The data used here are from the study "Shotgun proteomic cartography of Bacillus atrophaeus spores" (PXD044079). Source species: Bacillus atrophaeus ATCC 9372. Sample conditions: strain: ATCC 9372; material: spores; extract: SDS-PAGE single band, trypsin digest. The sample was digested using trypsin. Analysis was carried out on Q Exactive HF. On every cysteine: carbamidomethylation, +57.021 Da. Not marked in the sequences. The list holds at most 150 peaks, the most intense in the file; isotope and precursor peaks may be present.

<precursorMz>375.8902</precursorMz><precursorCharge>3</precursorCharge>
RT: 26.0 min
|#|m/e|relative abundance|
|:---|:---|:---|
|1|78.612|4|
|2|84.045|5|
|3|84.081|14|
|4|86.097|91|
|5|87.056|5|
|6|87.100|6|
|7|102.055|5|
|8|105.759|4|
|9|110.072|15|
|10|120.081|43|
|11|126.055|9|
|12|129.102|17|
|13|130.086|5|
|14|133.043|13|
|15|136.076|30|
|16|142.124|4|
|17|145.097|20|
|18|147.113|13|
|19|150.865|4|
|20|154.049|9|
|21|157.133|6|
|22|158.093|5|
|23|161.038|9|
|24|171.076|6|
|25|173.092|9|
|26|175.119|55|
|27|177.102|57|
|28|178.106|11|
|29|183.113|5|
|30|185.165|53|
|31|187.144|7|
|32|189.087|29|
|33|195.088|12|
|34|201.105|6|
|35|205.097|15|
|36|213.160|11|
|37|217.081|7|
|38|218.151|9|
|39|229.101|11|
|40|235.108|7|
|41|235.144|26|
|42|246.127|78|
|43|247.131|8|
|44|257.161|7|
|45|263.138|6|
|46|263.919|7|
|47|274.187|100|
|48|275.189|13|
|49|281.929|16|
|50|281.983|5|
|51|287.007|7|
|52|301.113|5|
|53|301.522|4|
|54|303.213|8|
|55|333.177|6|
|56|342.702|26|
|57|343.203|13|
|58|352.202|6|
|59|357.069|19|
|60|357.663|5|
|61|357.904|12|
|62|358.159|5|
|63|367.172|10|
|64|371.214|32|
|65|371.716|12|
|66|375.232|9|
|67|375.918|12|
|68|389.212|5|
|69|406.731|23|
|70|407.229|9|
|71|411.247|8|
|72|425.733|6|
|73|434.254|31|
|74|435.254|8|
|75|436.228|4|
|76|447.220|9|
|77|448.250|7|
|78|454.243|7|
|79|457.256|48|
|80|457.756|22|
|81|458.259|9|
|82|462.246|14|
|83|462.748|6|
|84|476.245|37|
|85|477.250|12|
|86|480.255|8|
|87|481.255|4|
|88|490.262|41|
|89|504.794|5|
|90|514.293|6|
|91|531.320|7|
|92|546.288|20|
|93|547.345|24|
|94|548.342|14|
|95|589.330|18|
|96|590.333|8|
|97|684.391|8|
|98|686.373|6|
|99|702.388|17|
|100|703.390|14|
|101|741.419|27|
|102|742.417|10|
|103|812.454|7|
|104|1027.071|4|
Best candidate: VLTAGHIMKR
Confidence in the match: secure
Other possibilities: none close
Chemical formula: C49H88N16O12S | Theoretical neutral mass: 1124.6488 Da | Error: -0.1 ppm | Matched intensity: 35% | Bond coverage: 7 of 9 | Protein's organism: Bacillus atrophaeus | Residues whose order the peaks leave open: V1-L2, H6-I7
Fragment annotation: 86.097 is L/I immonium; 175.119 is y1; 185.165 is a2; 457.256 is y8++; 371.214 is y6++; 434.254 is y3; 741.419 is y6; 342.702 is y5++; 406.731 is y7++; 457.756 is y8++ isotope; 110.072 is H immonium; 84.081 is K-NH3 immonium; 343.203 is y5++ isotope; 371.716 is y6++ isotope; 213.160 is b2; 742.417 is y6 isotope; 367.172 is int TAGH; 407.229 is y7++ isotope; 458.259 is y8++ 2nd isotope; 684.391 is y5; 303.213 is y2; 435.254 is y3 isotope; 812.454 is y7; 448.250 is y8-H2O++; 87.100 is L/I immonium isotope; 504.794 is y9-H2O++; 158.093 is y1-NH3